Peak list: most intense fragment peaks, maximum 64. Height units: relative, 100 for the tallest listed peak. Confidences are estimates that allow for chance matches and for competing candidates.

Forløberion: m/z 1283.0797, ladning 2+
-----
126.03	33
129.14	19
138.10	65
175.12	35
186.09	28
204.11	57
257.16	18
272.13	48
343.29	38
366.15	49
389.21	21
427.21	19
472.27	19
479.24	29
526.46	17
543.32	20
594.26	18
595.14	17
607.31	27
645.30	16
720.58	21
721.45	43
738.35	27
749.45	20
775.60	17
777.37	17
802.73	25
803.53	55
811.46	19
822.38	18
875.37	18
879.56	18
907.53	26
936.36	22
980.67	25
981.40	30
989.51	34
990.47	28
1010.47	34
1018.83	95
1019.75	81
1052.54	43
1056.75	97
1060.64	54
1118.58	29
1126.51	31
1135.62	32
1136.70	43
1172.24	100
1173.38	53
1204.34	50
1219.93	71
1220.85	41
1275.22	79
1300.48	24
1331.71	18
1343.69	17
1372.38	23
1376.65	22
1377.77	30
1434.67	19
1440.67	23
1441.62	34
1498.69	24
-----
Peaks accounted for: 1060.64 is y12, 366.15 is b3, 272.13 is y2, 343.29 is y3, 175.12 is y1, 989.51 is y11, 479.24 is b4, 738.35 is b6, 607.31 is b5, 1440.67 is y16, 1376.65 is b14, 749.45 is y17++, 543.32 is y5, 472.27 is y4, 879.56 is b8-NH3, 875.37 is y9, 777.37 is b7-H2O, 1343.69 is y15
Potential peptides:
  SMFLQMGTTAGPPGEAGGGAGM[Oxidation]AEAPR - 99%
Mods: oxidation on M22; Molecular formula: C106H169N31O37S3; Precursor error: -0.4 ppm; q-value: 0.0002

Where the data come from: Source species: Mus musculus. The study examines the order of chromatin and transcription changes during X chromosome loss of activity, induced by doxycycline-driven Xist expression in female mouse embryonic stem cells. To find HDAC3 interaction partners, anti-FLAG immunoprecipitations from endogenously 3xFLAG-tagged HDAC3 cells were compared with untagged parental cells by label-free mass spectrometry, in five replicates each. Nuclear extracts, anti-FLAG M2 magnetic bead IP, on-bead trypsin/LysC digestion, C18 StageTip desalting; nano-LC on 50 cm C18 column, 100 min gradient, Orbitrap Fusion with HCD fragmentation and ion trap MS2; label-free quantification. The sample: strain: TX1072 female embryonic stem cell line or derived clone; material: embryonic stem cell nuclear extract; extract: anti-FLAG immunoprecipitation, on-bead digest. The peptides come from proteins digested with trypsin. Measured on Orbitrap Fusion (HCD). Fragment tolerance: 0.5 m/z.